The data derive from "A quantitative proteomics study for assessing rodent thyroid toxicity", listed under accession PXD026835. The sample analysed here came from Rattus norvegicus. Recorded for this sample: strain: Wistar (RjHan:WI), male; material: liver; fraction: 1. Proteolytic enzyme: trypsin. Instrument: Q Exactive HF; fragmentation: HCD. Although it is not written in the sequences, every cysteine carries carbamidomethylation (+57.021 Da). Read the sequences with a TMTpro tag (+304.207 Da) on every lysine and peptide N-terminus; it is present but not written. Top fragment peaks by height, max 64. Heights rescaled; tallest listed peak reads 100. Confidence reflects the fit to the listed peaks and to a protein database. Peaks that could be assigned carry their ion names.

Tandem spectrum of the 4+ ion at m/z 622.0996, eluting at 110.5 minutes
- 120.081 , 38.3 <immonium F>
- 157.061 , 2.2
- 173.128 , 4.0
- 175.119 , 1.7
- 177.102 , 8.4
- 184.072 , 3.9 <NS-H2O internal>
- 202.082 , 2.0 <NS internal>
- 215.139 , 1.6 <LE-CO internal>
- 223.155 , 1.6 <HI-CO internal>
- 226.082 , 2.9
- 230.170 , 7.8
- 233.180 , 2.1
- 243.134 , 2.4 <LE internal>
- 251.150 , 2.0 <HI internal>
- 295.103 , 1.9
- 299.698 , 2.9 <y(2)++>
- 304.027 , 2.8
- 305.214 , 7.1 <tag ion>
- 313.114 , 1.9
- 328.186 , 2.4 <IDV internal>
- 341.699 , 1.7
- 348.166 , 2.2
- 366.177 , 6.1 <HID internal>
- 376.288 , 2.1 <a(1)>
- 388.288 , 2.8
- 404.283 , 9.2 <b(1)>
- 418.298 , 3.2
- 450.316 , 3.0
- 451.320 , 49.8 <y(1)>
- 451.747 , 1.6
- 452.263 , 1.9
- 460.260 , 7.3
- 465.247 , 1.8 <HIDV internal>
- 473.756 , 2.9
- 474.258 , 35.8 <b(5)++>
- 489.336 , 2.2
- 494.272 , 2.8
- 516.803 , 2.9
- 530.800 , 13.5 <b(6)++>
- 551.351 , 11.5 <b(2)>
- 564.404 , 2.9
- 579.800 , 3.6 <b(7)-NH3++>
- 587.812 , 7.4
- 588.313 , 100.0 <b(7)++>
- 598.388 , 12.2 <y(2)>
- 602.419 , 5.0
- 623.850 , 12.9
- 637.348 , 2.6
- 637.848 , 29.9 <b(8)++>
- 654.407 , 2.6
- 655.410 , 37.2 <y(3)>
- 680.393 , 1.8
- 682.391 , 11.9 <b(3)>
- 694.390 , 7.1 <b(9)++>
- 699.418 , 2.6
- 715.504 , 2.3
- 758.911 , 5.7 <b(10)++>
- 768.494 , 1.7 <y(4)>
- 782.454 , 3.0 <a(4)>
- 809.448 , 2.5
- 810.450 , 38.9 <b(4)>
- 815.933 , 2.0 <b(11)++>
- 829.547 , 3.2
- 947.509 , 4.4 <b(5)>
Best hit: VFMQHIDVLENSLGFK
Chance of being right: 0.99
Also possible: n/a
Calculated monoisotopic mass: 2484.3696 Da
Error: -0.1 ppm
Explained intensity: 80%
Cleavages seen: 15 of 15
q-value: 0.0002
Precursor neutral mass: 2484.369 Da